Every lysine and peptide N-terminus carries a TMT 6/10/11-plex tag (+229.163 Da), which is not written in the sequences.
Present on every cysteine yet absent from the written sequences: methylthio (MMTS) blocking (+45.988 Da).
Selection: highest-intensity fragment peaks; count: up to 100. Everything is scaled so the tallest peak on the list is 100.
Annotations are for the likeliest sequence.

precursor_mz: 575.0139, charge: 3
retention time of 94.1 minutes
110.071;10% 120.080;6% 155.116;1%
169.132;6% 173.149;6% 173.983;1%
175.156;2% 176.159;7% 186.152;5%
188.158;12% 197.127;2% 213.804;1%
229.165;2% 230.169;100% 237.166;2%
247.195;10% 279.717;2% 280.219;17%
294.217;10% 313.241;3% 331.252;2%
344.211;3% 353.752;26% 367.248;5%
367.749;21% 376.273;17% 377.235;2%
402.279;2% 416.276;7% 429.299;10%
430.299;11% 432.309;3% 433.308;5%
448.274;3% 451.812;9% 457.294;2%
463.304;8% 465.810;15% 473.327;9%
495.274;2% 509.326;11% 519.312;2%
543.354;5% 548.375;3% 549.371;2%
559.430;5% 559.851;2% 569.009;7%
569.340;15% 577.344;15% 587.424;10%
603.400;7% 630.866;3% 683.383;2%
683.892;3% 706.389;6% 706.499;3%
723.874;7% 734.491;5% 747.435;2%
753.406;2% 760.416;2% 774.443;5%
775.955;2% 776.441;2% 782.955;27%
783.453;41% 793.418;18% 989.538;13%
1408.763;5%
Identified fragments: 376.273 y1 +K, 463.304 y2 +S, 577.344 y3 +N, 706.389 y4 +E, 793.418 y5 +S, 989.538 y7 +PV, 495.274 y7^2, 587.424 b1 +K, 294.217 b1^2, 734.491 b2 +F, 367.749 b2^2, 416.276 b3^2 +P, 465.810 b4^2 +V, 509.326 b5^2 +S, 630.866 b7^2 +EN, 457.294 b4-NH3^2, 559.430 a1, 706.499 a2, 569.009 precursor-H2O^3, 569.340 precursor-NH3^3, 120.080 Imm-F, 230.169 whole tag
Best candidate: KFPVSENSK (prob. 99%)
Calculated monoisotopic mass: 1722.0285 Da | Explained intensity: 50% | Bond coverage: 8 of 8 | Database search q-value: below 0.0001 | Measured neutral mass: 1722.020 Da

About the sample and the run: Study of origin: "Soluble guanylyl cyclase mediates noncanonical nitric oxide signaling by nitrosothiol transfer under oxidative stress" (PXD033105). The study's record names Mus musculus and Rattus norvegicus. Digestion protease: trypsin. The peptides were measured on Q Exactive HF.